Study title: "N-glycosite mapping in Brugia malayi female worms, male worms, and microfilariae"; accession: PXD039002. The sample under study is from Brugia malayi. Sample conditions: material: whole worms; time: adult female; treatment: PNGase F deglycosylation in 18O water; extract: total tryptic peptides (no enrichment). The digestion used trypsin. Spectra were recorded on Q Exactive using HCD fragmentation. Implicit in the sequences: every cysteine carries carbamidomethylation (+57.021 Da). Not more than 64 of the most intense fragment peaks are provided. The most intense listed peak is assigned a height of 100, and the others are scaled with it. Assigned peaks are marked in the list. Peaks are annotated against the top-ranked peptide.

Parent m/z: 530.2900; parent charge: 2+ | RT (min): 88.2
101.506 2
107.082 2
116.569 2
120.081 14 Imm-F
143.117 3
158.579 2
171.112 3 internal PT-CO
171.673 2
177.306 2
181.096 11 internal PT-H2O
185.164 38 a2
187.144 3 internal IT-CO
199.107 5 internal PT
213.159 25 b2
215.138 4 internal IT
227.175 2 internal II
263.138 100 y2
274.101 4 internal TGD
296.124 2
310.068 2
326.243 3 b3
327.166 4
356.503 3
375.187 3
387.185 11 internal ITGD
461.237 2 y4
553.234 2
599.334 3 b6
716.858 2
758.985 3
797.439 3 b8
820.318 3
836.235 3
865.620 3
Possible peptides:
#1 VIITGDPTPF (prob. 50%)